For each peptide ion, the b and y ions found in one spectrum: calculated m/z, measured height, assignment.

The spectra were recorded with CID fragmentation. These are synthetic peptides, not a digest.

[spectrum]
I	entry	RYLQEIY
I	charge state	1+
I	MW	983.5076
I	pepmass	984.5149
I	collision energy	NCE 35
|MZ|Intensity|ion|
|:-:|:-:|:-:|
|320.17|20|b2|
|433.26|20|b3|
|561.31|100|b4|
|690.36|1000|b5|
|803.44|450|b6|
|828.41|20|y6|

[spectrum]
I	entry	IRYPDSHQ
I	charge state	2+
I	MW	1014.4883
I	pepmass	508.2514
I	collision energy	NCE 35
|MZ|Intensity|ion|
|:-:|:-:|:-:|
|147.08|60|y1|
|265.66|20|b4++|
|270.19|50|b2|
|284.14|50|y2|
|371.17|660|y3|
|433.26|80|b3|
|435.22|450|b7++|
|451.71|170|y7++|
|486.19|160|y4|
|530.31|10|b4|
|583.25|30|y5|
|645.34|1000|b5|
|732.37|120|b6|
|746.31|90|y6|
|869.43|380|b7|

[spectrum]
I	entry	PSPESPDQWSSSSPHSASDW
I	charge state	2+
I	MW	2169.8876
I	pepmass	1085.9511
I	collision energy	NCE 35
|MZ|Intensity|ion|
|:-:|:-:|:-:|
|411.19|60|b4|
|498.22|10|b5|
|565.23|10|y5|
|595.27|50|b6|
|788.82|90|y14++|
|803.84|20|b15++|
|880.86|290|y16++|
|882.88|80|b17++|
|886.37|290|y8|
|945.38|20|y17++|
|973.40|100|y9|
|983.91|20|b19++|
|993.91|1000|y18++|
|1024.44|210|b9|
|1037.42|60|y19++|
|1060.43|60|y10|
|1111.47|30|b10|
|1147.47|120|y11|
|1198.50|60|b11|
|1285.53|110|b12|
|1469.62|40|b14|
|1606.68|30|b15|
|1760.71|170|y16|

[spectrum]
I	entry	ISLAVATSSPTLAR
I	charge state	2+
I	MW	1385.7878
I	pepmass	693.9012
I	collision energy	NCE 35
|MZ|Intensity|ion|
|:-:|:-:|:-:|
|201.12|10|b2|
|246.16|30|y2|
|314.21|30|b3|
|359.24|20|y3|
|385.24|90|b4|
|416.73|10|y8++|
|452.25|10|y9++|
|460.29|30|y4|
|484.31|230|b5|
|501.78|20|y10++|
|537.30|150|y11++|
|555.35|210|b6|
|557.34|560|y5|
|593.84|90|y12++|
|637.36|80|y13++|
|644.37|840|y6|
|656.40|180|b7|
|731.40|620|y7|
|743.43|130|b8|
|830.46|120|b9|
|832.45|790|y8|
|903.49|1000|y9|
|927.51|20|b10|
|1002.56|260|y10|
|1028.56|20|b11|
|1073.59|80|y11|
|1141.65|40|b12|
|1186.68|20|y12|
|1212.68|20|b13|

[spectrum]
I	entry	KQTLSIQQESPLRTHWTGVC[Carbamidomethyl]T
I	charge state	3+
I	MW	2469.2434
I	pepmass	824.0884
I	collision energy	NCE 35
|MZ|Intensity|ion|
|:-:|:-:|:-:|
|280.10|100|y2|
|436.19|20|y4|
|471.29|20|b4|
|537.23|70|y5|
|559.26|10|y9++|
|664.33|60|y11++|
|671.41|30|b6|
|677.37|10|b12++|
|707.85|80|y12++|
|723.31|110|y6|
|755.42|70|b13++|
|772.37|50|y13++|
|799.47|40|b7|
|805.95|80|b14++|
|836.40|20|y14++|
|860.37|70|y7|
|874.48|410|b15++|
|900.43|20|y15++|
|927.53|20|b8|
|956.97|60|y16++|
|961.42|40|y8|
|967.52|500|b16++|
|1000.49|230|y17++|
|1018.04|290|b17++|
|1046.55|140|b18++|
|1056.57|120|b9|
|1096.08|1000|b19++|
|1107.55|590|y19++|
|1117.52|30|y9|
|1143.60|30|b10|
|1171.58|590|y20++|
|1176.10|10|b20++|
|1327.66|40|y11|
|1414.69|20|y12|

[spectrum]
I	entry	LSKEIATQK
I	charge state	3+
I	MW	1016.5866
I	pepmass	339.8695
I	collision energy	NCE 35
|MZ|Intensity|ion|
|:-:|:-:|:-:|
|147.11|24|y1|
|188.61|24|y3++|
|201.12|72|b2|
|224.13|48|y4++|
|229.63|12|b4++|
|275.17|24|y2|
|280.67|12|y5++|
|286.18|60|b5++|
|321.69|120|b6++|
|329.22|24|b3|
|345.20|12|y6++|
|372.22|12|b7++|
|376.22|253|y3|
|409.24|253|y7++|
|436.25|24|b8++|
|447.26|157|y4|
|452.76|1000|y8++|
|458.26|205|b4|
|571.34|36|b5|
|689.38|12|y6|

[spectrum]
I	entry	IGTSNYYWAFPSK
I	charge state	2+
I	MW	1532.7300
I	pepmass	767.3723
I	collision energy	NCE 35
|MZ|Intensity|ion|
|:-:|:-:|:-:|
|234.14|40|y2|
|272.16|20|b3|
|331.20|920|y3|
|473.24|40|b5|
|478.27|690|y4|
|549.30|380|y5|
|588.28|20|y9++|
|631.80|10|y10++|
|636.30|70|b6|
|682.32|90|y11++|
|710.83|60|y12++|
|735.38|600|y6|
|799.36|60|b7|
|898.45|1000|y7|
|985.44|90|b8|
|1056.48|240|b9|
|1061.51|460|y8|
|1175.55|350|y9|
|1203.55|550|b10|
|1262.58|250|y10|
|1300.60|20|b11|
|1363.63|80|y11|
|1387.63|30|b12|
|1420.65|110|y12|

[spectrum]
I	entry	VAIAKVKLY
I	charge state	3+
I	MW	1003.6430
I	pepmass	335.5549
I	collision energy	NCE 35
|MZ|Intensity|ion|
|:-:|:-:|:-:|
|171.11|90|b2|
|182.08|20|y1|
|261.67|30|y4++|
|325.72|20|y5++|
|361.23|40|y6++|
|412.29|20|b8++|
|417.78|530|y7++|
|453.29|1000|y8++|
|522.33|20|y4|

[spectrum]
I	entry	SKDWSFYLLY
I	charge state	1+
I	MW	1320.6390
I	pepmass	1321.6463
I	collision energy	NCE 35
|MZ|Intensity|ion|
|:-:|:-:|:-:|
|604.27|10|b5|
|751.34|50|b6|
|914.40|130|b7|
|991.49|30|y7|
|1027.49|400|b8|
|1140.57|1000|b9|